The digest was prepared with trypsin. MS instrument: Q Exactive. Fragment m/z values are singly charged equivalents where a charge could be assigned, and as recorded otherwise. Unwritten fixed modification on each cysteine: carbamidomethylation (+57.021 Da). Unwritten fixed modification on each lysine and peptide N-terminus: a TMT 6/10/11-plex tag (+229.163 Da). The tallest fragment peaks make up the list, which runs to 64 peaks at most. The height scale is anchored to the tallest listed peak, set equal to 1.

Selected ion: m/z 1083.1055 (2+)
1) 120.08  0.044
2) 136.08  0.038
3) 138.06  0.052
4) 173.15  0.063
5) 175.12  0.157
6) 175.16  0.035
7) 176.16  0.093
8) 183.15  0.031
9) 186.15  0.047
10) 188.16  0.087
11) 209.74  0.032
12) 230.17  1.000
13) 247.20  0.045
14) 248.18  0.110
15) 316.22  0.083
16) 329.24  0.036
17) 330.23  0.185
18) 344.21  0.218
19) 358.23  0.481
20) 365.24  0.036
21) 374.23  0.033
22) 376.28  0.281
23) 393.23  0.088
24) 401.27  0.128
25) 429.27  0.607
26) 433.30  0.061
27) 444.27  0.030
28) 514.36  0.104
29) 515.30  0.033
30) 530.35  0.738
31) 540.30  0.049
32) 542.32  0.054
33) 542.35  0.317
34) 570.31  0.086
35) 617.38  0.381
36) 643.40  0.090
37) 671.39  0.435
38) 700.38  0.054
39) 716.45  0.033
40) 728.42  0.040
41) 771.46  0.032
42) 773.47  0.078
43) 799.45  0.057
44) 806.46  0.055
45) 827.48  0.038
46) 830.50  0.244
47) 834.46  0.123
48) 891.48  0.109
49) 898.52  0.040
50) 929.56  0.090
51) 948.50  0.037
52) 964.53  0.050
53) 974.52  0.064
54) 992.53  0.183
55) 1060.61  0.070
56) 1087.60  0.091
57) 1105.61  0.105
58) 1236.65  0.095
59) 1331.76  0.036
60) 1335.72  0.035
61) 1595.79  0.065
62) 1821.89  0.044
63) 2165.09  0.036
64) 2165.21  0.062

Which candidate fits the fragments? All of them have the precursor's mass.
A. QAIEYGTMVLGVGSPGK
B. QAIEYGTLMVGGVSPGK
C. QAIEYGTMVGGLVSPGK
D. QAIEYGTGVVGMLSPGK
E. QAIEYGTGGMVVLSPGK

Select B (QAIEYGTLMVGGVSPGK). Matched fragment ions of the b and y series: 15 for A, 20 for B, 13 for C, 12 for D and 12 for E.

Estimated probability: 99%
Explained peaks: {"230.17": "whole tag", "530.35": "y3", "429.27": "b2", "358.23": "b1", "671.39": "b4", "617.38": "y4", "542.35": "b3", "376.28": "y1", "830.50": "y7", "330.23": "a1", "992.53": "b7", "401.27": "a2", "834.46": "b5", "891.48": "b6", "1105.61": "b8", "514.36": "a3", "1236.65": "b9", "1087.60": "b8-H2O", "643.40": "a4", "929.56": "y8", "773.47": "y6", "1060.61": "y9", "974.52": "b7-H2O", "2165.21": "parent", "433.30": "y2", "806.46": "a5", "964.53": "a7", "136.08": "imm. Y", "1331.76": "y12", "1335.72": "b10", "716.45": "y5"}